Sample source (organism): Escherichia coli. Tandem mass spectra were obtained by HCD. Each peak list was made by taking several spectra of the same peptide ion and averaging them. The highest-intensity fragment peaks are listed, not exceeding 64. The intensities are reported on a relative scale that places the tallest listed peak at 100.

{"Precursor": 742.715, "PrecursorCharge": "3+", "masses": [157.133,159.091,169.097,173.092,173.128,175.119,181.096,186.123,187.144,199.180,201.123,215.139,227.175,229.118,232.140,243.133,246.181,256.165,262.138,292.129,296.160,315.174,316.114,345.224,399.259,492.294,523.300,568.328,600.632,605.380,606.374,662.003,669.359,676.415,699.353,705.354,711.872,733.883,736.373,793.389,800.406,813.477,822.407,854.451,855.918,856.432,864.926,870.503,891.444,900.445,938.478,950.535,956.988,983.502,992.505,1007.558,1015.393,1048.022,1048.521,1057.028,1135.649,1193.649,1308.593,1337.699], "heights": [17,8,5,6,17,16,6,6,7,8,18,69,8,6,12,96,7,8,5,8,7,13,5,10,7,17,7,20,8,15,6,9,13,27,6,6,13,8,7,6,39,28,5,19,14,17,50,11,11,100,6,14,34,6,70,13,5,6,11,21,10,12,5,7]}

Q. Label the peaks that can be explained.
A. 232.140 y2 +RG | 870.503 y8 | 1007.558 y9 +H | 1135.649 y10 +K | 568.328 y10^2+ | 1337.699 y12 +SD | 669.359 y12^2+ | 800.406 y14^2+ +DF | 864.926 y15^2+ +E | 900.445 y16^2+ +A | 956.988 y17^2+ +L | 992.505 y18^2+ +A | 662.003 y18^3+ | 1057.028 y19^2+ +E | 243.133 b2 +IE | 733.883 y13-H2O^2+ | 855.918 y15-H2O^2+ | 891.444 y16-H2O^2+ | 983.502 y18-H2O^2+ | 1048.022 y19-H2O^2+ | 1048.521 y19-NH3^2+ | 296.160 b3-H2O | 215.139 a2 | 256.165 internal ALA | 316.114 internal AED | 856.432 y15-H2O^2+ 13C

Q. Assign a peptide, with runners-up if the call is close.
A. IEALAEDFSDKHHALFLGRG
ID confidence: 0.99
Could also be: none found